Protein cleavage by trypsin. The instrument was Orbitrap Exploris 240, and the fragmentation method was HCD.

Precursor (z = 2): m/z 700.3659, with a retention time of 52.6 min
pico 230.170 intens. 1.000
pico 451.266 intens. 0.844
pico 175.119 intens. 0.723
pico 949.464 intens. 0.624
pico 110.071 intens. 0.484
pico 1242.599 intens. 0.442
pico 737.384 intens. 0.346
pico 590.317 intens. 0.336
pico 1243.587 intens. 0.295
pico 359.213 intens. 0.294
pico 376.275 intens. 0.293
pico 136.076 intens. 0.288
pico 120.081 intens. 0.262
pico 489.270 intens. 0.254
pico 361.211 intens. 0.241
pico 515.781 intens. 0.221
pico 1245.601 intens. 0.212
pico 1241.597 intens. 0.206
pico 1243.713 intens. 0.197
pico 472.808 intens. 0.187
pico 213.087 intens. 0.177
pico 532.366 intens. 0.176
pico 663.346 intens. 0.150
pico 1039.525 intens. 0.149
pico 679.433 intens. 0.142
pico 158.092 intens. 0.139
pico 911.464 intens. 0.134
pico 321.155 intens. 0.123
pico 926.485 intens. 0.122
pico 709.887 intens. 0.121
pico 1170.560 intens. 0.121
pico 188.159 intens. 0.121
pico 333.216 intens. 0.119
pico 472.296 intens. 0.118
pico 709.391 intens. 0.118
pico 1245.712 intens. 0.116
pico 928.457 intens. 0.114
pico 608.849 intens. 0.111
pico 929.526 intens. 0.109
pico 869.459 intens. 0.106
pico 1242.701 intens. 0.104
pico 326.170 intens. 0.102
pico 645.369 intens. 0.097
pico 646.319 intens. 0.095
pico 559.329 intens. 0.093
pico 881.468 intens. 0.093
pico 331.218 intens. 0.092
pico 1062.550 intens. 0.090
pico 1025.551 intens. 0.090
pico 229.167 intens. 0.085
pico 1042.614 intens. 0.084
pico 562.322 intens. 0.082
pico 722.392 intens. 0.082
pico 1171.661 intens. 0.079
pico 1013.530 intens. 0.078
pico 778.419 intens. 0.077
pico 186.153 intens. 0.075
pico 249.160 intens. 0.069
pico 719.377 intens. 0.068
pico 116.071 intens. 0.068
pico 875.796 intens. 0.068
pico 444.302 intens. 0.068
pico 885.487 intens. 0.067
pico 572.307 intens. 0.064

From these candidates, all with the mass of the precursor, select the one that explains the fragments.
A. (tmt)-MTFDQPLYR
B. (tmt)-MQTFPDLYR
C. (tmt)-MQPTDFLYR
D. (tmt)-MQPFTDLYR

Best fit: B
A count of matched b and y ions gives 6 for A, 11 for B, 8 for C and 8 for D.

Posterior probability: 99%
Annotated peaks: 120.08 -> immonium F | 136.08 -> immonium Y | 158.09 -> y1-NH3 | 175.12 -> y1 | 213.09 -> int(PD) | 230.17 -> cleaved tag | 321.16 -> y2-NH3 | 326.17 -> int(PDL) | 333.22 -> a1 | 361.21 -> b1 | 451.27 -> y3 | 489.27 -> b2 | 562.32 -> a3 | 572.31 -> b3-H2O | 590.32 -> b3 | 646.32 -> y5-NH3 | 663.35 -> y5 | 709.39 -> a4 | 719.38 -> b4-H2O | 737.38 -> b4 | 911.46 -> y7 | 949.46 -> b6 | 1039.53 -> y8 | 1062.55 -> b7